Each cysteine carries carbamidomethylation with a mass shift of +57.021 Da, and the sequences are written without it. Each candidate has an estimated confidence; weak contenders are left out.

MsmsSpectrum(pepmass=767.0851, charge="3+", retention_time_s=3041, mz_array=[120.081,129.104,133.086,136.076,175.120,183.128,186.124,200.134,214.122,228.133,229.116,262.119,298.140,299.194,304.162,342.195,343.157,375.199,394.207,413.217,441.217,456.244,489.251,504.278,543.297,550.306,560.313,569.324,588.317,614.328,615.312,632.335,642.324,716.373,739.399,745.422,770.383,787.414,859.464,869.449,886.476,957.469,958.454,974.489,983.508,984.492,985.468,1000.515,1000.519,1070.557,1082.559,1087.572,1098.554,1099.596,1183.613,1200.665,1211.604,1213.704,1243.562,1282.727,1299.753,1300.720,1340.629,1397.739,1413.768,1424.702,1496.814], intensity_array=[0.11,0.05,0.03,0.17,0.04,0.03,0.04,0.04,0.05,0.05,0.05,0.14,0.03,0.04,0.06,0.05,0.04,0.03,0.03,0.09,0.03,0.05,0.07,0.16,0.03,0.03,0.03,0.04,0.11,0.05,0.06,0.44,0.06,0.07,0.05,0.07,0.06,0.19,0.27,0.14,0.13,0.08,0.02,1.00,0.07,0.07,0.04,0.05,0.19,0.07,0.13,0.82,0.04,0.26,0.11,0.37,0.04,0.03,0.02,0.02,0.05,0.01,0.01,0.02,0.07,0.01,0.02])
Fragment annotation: y1 at 175.120, y2 at 304.162, y4 at 504.278, y5 at 632.335, y6 at 745.422, y7 at 859.464, y8 at 974.489, y9 at 1087.572, y10 at 1200.665, y12 at 1413.768, b2 at 262.119, b3 at 375.199, b4 at 489.251, b5 at 588.317, b6 at 716.373, b7 at 787.414, b8 at 886.476, b9 at 1000.519, b10 at 1099.596, y5-H2O at 614.328, y5-NH3 at 615.312, y8-NH3 at 957.469, y9-NH3 at 1070.557, b7-NH3 at 770.383, b8-NH3 at 869.449, b9-NH3 at 983.508, b10-NH3 at 1082.559, internal NL at 228.133, internal LD at 229.116, internal NVQA at 413.217, internal LLDN at 456.244, Imm-F at 120.081
Likeliest peptide: FNLNVQAVNVLLDNIQSIER
How sure: very high
Next best: none
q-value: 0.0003; From protein: Clathrin heavy chain (E6C27_scaffold43052G001840, A0A5A7UJ54); Location: 1115-1134; Organism: Cucumis melo; Precursor neutral mass: 2298.233 Da; Stretches of unproven order: F1-N2, S17-I18

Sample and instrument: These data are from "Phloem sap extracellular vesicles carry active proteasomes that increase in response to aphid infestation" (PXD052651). organism=Cucumis melo var. momordica. Conditions of this sample: material: phloem sap extracellular vesicles. Enzyme: trypsin. MS used: TripleTOF 5600.